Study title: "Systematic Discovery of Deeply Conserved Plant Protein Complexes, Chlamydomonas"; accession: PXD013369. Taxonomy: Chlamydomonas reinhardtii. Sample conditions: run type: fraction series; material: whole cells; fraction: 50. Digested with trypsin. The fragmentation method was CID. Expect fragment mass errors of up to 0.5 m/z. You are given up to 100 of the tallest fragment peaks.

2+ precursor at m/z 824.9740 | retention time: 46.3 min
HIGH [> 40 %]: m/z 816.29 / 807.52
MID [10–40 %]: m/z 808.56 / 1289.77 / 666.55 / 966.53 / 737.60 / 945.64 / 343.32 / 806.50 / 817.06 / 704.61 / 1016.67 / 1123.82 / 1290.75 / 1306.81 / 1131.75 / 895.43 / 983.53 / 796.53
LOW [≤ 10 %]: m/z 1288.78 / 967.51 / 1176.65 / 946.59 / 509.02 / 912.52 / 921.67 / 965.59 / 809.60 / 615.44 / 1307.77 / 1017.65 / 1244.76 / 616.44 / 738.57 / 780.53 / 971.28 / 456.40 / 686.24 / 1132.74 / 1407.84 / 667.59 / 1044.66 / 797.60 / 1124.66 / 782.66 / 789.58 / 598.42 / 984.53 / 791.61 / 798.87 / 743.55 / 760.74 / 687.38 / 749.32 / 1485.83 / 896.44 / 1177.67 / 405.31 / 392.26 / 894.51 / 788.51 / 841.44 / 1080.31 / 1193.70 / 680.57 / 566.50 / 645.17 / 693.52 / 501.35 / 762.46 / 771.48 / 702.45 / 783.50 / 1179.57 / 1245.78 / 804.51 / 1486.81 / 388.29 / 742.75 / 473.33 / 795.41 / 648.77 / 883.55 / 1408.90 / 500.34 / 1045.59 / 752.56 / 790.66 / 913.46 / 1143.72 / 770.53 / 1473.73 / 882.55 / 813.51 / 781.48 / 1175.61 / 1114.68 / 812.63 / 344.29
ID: QLYLDAHAAPILPVK
How sure: very high
Other contenders: nothing close
Modifications: none
Chemical formula: C78H125N19O20
Precursor mass error: -0.8 ppm
Matched intensity: 62%
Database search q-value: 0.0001
Precursor neutral mass: 1647.933 Da
Peak identities: 816.29 -> precursor-H2O++ | 1289.77 -> b12-NH3+ | 666.55 -> y6+ | 966.53 -> b9-NH3+ | 737.60 -> y7+ | 945.64 -> y9+ | 343.32 -> y3+ | 704.61 -> y13++ or b6+ | 1016.67 -> y10+ | 1290.75 -> b12-NH3+ isotope | 1306.81 -> b12+ | 1131.75 -> y11+ | 895.43 -> b8-NH3+ | 983.53 -> b9+ | 1288.78 -> b12-H2O+ | 967.51 -> b9-NH3+ isotope | 1176.65 -> b11-NH3+ | 946.59 -> y9+ isotope | 912.52 -> b8+ | 965.59 -> b9-H2O+ | 615.44 -> b5-H2O+ | 1307.77 -> b12+ isotope | 1017.65 -> y10+ isotope | 1244.76 -> y12+ | 738.57 -> y7+ isotope | 456.40 -> y4+ | 1132.74 -> y11+ isotope | 1407.84 -> y13+ | 667.59 -> y6+ isotope | 984.53 -> b9+ isotope | 791.61 -> y8-NH3+ | 1485.83 -> b14-NH3+ | 896.44 -> b8-NH3+ isotope | 1177.67 -> b11-NH3+ isotope | 405.31 -> b3+ | 894.51 -> b8-H2O+ | 841.44 -> b7+ | 1193.70 -> b11+ | 501.35 -> b4-NH3+ | 1245.78 -> y12+ isotope | 1486.81 -> b14-NH3+ isotope | 388.29 -> b3-NH3+ | 1408.90 -> y13+ isotope | 500.34 -> b4-H2O+ | 913.46 -> b8+ isotope | 813.51 -> a7+ | 1175.61 -> b11-H2O+ | 1114.68 -> y11-NH3+